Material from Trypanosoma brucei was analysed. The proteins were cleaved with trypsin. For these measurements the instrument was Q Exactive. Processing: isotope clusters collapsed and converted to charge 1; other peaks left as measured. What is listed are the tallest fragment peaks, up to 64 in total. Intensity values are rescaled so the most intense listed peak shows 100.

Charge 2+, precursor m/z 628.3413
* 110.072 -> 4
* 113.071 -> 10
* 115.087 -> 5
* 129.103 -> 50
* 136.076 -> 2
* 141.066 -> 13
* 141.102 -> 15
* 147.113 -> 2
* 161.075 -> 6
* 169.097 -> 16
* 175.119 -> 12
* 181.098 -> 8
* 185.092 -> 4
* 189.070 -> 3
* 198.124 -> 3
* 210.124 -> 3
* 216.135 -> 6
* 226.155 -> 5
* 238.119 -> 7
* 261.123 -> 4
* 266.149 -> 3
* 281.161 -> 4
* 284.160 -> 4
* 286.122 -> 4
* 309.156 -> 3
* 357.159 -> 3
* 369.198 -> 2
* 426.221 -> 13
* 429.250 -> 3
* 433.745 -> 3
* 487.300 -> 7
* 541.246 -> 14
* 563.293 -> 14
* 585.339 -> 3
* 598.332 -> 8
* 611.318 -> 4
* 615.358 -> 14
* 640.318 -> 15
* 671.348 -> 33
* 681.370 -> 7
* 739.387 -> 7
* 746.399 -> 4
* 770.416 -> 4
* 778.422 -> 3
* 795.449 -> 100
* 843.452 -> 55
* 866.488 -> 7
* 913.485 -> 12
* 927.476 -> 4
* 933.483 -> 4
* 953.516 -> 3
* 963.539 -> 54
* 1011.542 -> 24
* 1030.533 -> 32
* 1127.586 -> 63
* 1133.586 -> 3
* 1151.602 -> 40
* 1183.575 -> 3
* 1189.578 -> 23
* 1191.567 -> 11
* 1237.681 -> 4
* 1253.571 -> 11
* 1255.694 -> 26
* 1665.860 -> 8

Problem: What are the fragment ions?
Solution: 1127.586 [y11], 671.348 [y7], 1030.533 [y10], 175.119 [y1], 866.488 [b8], 226.155 [b2], 933.483 [y9], 770.416 [y8], 433.745 [b8(2+)], 585.339 [b5], 136.076 [imm Y]

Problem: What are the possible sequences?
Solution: KPPYVPPSTGGR
Certainty: 0.99
Other possibilities: none

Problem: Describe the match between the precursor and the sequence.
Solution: The theoretical value, m/z 628.3433, yields a relative error of -3.2 ppm.

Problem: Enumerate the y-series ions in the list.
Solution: y1, y7, y8, y9, y10 and y11.